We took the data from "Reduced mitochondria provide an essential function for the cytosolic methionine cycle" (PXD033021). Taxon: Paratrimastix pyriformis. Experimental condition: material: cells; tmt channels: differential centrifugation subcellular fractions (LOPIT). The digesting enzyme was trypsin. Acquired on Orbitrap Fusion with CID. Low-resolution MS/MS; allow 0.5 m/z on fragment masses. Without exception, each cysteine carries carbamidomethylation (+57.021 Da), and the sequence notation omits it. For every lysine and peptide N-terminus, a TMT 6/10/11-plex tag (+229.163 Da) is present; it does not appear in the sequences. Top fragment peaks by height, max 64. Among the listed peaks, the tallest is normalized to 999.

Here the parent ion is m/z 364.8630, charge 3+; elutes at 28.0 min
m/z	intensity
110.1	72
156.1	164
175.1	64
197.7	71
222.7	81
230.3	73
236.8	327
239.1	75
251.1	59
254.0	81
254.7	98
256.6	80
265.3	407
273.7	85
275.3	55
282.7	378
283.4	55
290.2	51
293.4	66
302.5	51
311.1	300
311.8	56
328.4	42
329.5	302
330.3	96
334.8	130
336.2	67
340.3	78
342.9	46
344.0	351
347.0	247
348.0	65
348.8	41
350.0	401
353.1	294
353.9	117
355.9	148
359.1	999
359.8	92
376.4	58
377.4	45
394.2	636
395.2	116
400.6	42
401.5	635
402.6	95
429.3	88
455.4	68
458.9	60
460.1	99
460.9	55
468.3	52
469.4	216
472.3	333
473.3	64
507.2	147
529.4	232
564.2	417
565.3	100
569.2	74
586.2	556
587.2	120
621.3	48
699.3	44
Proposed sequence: GNAGGLTHH (near certain, 99%)
Molecular formula: C43[13C]4H74N15[15N]O14 | Monoisotopic mass: 1091.5675 Da | Bonds covered: 6 of 8 | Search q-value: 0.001 | Order not fixed by the main ion series: G1-N2, T7-H8
Peak labels:
359.1	parent-H2O(3+)
394.2	y(3)
586.2	b(5)
564.2	y(5)
265.3	b(4)(2+)
350.0	b(6)(2+)
282.7	y(5)(2+)
472.3	b(3)
311.1	y(6)(2+)
347.0	y(7)(2+)
529.4	b(4)
469.4	b(8)(2+)
156.1	y(1)
507.2	y(4)
587.2	b(5) isotope
395.2	y(3) isotope
565.3	y(5) isotope
273.7	y(5)-H2O(2+)
254.0	y(4)(2+)
110.1	immonium H
473.3	b(3) isotope
621.3	y(6)
699.3	b(6)